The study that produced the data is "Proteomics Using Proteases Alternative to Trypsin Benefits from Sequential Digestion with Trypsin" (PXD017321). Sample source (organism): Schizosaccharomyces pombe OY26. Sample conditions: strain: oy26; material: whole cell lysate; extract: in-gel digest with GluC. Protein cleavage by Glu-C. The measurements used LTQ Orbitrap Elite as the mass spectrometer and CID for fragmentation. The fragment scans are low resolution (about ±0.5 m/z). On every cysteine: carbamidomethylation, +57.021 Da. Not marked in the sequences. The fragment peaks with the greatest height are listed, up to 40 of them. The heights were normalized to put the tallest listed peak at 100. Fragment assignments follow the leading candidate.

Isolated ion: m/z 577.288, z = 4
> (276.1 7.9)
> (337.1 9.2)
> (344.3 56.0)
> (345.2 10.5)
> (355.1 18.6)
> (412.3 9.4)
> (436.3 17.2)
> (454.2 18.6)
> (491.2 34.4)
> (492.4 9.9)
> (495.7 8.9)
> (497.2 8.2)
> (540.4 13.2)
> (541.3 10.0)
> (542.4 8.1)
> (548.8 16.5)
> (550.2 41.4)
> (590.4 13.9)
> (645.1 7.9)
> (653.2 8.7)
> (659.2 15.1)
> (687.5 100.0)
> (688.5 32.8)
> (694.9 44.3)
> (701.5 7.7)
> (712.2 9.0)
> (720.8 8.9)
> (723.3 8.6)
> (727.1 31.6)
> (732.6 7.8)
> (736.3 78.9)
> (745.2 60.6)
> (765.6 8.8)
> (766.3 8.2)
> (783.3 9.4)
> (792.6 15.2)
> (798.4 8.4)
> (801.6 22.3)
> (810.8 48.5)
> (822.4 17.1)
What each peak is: 276.1 (y(2)) | 344.3 (y(6)++) | 491.2 (y(4)) | 492.4 (y(4) isotope) | 497.2 (b(14)+++) | 590.4 (y(5)) | 687.5 (y(6)) | 688.5 (y(6) isotope) | 712.2 (y(19)+++) | 745.2 (b(14)++) | 801.6 (b(15)-H2O++ or y(7)-NH3) | 810.8 (b(15)++) | 822.4 (b(7))
Ranking:
1. N[Deamidated]GCFVRSPPKGDATMPVSKKE	moderate, 80%
Precursor neutral mass: 2305.123 Da